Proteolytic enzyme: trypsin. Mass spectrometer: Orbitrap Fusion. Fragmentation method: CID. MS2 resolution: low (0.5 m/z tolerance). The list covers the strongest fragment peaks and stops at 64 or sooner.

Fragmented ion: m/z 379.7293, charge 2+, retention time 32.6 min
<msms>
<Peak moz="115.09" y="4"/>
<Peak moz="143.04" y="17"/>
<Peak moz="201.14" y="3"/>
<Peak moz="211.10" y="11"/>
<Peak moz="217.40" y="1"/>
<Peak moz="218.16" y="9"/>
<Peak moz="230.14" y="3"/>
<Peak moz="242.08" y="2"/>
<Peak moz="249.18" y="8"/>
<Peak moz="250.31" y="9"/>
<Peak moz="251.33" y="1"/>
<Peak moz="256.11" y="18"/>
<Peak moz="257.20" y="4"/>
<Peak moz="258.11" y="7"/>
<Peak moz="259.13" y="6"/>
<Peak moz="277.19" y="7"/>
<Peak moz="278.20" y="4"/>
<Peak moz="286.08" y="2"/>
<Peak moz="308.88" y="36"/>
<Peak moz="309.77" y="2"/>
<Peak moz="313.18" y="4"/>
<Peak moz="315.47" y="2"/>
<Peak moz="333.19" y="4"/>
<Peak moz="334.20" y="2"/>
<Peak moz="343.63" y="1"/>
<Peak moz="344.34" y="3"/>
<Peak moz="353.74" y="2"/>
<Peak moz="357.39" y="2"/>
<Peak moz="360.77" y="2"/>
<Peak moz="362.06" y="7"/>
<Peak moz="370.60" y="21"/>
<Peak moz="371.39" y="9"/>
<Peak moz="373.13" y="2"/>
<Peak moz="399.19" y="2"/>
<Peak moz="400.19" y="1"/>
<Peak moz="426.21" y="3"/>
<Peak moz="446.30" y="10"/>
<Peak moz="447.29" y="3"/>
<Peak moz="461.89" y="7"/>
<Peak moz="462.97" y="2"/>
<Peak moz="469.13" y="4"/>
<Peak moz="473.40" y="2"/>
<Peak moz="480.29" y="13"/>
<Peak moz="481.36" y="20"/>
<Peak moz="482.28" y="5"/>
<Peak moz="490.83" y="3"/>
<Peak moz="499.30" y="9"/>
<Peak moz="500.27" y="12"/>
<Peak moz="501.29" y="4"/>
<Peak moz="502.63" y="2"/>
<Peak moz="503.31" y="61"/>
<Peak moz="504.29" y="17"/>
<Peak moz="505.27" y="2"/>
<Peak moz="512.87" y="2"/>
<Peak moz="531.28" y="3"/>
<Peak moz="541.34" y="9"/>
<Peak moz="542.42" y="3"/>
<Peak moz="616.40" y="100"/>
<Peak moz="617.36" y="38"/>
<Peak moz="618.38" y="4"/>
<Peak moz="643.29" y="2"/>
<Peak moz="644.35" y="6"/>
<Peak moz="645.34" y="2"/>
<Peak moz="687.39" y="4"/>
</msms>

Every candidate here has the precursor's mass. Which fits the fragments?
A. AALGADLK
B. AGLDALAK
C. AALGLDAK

C, that is, AALGLDAK.

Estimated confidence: 99%
Fragment matches:
m/z 616.40: y6
m/z 503.31: y5
m/z 617.36: y6 13C
m/z 308.88: y6^2+
m/z 370.60: p-18^2+
m/z 256.11: b3
m/z 143.04: b2
m/z 504.29: y5 13C
m/z 446.30: y4
m/z 541.34: b6
m/z 218.16: y2
m/z 333.19: y3
m/z 115.09: a2
m/z 687.39: y7
m/z 313.18: b4
m/z 344.34: y7^2+
m/z 426.21: b5
m/z 447.29: y4 13C
m/z 542.42: b6 13C
m/z 201.14: y2-17